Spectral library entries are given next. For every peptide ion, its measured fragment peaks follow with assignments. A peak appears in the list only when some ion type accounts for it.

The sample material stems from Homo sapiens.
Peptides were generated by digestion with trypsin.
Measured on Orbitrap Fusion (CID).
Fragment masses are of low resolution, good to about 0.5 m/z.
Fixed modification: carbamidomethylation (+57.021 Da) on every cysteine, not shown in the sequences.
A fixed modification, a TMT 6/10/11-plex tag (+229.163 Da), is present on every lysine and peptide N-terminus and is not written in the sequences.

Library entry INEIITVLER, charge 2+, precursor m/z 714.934
315.15 15 a1
343.20 22 b1
457.17 22 b2
586.26 50 b3
617.33 13 y5
706.10 56 parent-H2O++
730.41 23 y6
812.43 42 b5
843.52 44 y7
895.46 33 b6-H2O
913.50 35 b6
984.56 17 a7
994.49 31 b7-H2O
1012.69 33 b7
1086.52 100 y9
1087.52 16 y9 isotope
1125.65 28 b8
1254.72 64 b9
Confidence in the match: 99%

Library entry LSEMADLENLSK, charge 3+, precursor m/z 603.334
376.19 14 y1
377.17 2 y1 isotope
463.21 35 y2
464.21 5 y2 isotope
495.16 5 b7++
559.77 9 y8++ or b8++
576.36 4 y3
597.41 15 parent-H2O+++
673.49 100 b10++
716.76 20 b11++
761.34 3 b5
876.41 4 b6
877.51 1 b6 isotope
989.47 5 b7
1232.56 1 b9
Confidence in the match: 99%

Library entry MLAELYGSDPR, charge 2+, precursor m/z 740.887
272.13 38 y2
674.29 3 b4
787.38 2 b5
807.53 2 y7
950.42 5 b6
1209.54 100 b9
1210.48 13 b9 isotope
Confidence in the match: 99%

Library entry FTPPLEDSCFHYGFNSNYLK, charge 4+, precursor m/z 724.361
376.23 22 y1
489.29 26 y2
490.28 3 y2 isotope
652.31 4 y3
802.84 100 b18+++
840.46 21 y19+++
964.35 3 b14++
1021.52 9 b15++
1065.08 3 b16++
1203.63 5 b18++
Confidence in the match: 99%

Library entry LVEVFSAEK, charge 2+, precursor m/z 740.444
315.17 24 a1
343.22 58 b1
376.20 82 y1
505.26 63 y2
576.24 81 y3
577.22 35 y3 isotope
731.48 80 parent-H2O++
810.39 67 y5
811.50 22 y5 isotope
904.45 89 b6
905.42 20 b6 isotope
957.57 86 b7-H2O
975.57 42 b7
1104.60 86 b8
1105.58 21 b8 isotope
1137.62 100 y8
1138.60 21 y8 isotope
Confidence in the match: 95%